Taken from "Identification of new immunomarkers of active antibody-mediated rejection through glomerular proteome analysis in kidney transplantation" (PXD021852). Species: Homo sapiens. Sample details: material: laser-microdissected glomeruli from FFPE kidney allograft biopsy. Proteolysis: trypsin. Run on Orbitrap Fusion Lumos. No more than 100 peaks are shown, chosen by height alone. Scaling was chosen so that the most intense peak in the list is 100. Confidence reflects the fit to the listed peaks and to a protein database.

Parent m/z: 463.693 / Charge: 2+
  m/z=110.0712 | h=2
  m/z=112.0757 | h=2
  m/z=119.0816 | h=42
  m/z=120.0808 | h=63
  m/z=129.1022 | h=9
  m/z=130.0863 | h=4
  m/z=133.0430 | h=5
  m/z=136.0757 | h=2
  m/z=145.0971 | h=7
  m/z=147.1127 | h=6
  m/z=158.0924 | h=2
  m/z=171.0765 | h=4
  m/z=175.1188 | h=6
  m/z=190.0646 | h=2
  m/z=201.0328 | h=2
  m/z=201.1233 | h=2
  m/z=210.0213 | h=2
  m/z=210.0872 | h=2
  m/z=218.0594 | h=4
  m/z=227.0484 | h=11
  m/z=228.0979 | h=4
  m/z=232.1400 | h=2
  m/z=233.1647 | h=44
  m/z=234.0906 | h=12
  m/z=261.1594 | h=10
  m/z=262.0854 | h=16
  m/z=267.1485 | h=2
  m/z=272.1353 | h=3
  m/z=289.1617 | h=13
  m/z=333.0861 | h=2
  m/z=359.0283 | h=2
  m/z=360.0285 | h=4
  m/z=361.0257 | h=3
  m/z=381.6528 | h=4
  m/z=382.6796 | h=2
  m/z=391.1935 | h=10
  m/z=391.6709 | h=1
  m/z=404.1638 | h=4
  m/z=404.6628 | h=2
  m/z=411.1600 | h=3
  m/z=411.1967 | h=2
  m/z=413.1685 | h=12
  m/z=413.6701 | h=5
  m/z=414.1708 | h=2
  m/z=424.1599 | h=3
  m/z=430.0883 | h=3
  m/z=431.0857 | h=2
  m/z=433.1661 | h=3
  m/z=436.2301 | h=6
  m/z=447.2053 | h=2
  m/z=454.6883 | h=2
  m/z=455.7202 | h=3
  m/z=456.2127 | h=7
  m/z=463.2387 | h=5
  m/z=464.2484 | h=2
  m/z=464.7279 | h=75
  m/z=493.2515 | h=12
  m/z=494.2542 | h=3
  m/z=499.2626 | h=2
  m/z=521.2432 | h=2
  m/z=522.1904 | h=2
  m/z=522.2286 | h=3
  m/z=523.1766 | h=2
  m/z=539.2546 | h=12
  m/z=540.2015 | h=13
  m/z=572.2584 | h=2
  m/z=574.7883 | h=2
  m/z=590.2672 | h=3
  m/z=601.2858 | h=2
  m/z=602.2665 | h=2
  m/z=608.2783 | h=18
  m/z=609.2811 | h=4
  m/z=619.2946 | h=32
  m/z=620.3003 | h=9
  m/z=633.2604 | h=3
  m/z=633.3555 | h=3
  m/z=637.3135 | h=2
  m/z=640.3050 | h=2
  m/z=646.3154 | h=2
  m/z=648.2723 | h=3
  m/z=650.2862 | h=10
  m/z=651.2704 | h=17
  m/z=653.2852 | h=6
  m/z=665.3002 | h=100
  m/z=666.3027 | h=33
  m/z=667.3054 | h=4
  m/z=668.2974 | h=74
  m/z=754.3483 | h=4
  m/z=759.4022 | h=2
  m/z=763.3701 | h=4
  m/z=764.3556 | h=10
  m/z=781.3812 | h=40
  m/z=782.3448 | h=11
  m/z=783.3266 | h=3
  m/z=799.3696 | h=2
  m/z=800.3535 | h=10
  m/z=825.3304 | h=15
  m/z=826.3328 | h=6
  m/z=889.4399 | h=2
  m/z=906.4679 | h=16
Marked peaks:
- 175.1188: y1
- 232.1400: y2
- 289.1617: y3
- 436.2301: y4
- 493.2515: y5
- 608.2783: y6
- 665.3002: y7
- 825.3304: y8
- 413.1685: y8(2+)
- 262.0854: b2
- 158.0924: y1-17
- 272.1353: y3-17
- 590.2672: y6-18
- 648.2723: y7-17
- 404.1638: y8-18(2+)
- 234.0906: a2
- 454.6883: prec-18(2+)
- 333.0861: internal C(cam)GS(fo)
- 120.0808: imm F
- 133.0430: imm C(cam)
- 404.6628: y8-18(2+) iso1
- 413.6701: y8(2+) iso1
- 414.1708: y8(2+) iso2
- 494.2542: y5 iso1
- 609.2811: y6 iso1
- 666.3027: y7 iso1
- 667.3054: y7 iso2
- 826.3328: y8 iso1
Rank 1: TC(cam)GS(fo)GFGGR (very likely, 90%)
PTMs: carbamidomethylation on C2 and formylation on S4
Calculated mass: 925.3712 Da
Bonds covered: 8 of 8
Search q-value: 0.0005
Protein match: Keratin, type II cuticular Hb1 (KRT81, Q14533)
Protein's organism: Homo sapiens